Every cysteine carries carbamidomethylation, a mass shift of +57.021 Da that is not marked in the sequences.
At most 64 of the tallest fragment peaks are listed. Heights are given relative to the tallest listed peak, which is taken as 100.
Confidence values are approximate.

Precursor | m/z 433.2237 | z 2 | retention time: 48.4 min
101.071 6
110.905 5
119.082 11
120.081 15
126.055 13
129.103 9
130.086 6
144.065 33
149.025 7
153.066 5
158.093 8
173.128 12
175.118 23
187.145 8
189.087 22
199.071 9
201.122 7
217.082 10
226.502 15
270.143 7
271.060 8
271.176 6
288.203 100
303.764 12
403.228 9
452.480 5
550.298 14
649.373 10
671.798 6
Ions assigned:
* 288.20 = y2
* 175.12 = y1
* 189.09 = a2
* 120.08 = F immonium
* 550.30 = y4
* 173.13 = internal-TV-CO
* 217.08 = b2
* 199.07 = b2-H2O
* 403.23 = y3
* 158.09 = y1-NH3
* 201.12 = internal-TV
* 271.18 = y2-NH3
Best match: DTVFDLR (99%)
Precursor neutral mass: 864.433 Da

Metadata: The sample was taken from Drosophila melanogaster. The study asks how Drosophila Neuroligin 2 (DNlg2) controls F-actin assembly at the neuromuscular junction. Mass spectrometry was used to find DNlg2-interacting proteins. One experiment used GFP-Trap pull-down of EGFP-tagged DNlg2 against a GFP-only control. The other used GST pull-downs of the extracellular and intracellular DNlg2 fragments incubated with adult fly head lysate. The sample: extract: affinity pull-down. Protein digestion was performed with trypsin. Fragmentation by HCD; spectra measured on Q Exactive.